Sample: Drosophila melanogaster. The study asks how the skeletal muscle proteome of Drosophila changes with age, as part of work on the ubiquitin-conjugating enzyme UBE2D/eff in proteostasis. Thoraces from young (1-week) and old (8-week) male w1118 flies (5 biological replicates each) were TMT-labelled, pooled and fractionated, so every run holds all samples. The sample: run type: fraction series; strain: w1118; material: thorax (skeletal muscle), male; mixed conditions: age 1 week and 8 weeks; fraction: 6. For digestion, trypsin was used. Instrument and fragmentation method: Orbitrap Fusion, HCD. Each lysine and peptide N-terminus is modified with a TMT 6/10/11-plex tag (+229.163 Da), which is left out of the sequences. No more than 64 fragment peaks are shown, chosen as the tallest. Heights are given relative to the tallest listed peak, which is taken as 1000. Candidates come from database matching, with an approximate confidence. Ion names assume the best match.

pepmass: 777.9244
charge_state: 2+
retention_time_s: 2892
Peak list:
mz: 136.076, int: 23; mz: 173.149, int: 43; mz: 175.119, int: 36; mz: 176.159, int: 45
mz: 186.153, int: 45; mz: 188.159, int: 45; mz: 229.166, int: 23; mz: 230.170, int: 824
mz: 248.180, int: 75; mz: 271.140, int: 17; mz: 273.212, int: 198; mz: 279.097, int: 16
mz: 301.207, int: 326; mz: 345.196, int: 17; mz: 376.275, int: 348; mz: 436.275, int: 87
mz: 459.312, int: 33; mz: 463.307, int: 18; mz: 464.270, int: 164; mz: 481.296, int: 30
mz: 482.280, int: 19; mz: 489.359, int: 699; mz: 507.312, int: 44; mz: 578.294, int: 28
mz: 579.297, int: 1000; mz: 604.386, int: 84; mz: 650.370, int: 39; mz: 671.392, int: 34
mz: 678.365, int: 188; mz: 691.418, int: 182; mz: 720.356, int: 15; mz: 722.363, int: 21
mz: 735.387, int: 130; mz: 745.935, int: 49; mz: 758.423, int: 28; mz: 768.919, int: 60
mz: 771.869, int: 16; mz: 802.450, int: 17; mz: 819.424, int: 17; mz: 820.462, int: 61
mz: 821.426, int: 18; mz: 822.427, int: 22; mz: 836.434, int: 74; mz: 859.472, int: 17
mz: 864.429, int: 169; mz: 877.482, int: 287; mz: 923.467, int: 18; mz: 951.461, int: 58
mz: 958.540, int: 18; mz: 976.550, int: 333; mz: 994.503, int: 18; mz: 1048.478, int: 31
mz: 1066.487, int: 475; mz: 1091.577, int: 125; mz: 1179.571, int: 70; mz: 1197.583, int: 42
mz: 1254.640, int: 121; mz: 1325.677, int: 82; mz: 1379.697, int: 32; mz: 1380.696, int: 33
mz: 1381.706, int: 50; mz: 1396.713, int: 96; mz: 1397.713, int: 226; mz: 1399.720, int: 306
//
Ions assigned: [(376.275, "y1"), (489.359, "y2"), (604.386, "y3"), (691.418, "y4"), (820.462, "y5"), (877.482, "y6"), (976.550, "y7"), (1091.577, "y8"), (1254.640, "y9"), (301.207, "b1"), (464.270, "b2"), (579.297, "b3"), (678.365, "b4"), (735.387, "b5"), (864.429, "b6"), (951.461, "b7"), (1066.487, "b8"), (1179.571, "b9"), (802.450, "y5-H2O"), (859.472, "y6-H2O"), (958.540, "y7-H2O"), (1048.478, "b8-H2O"), (273.212, "a1"), (436.275, "a2"), (650.370, "a4"), (836.434, "a6"), (923.467, "a7"), (768.919, "p-H2O++"), (279.097, "YD internal"), (136.076, "imm. Y"), (230.170, "cleaved tag")]
Leading candidate: AYDVGESDLK
Match confidence: very strong
Runners-up: none
Share of listed intensity explained: 79%
Observed mass: 1553.834 Da
Stretches of unproven order: none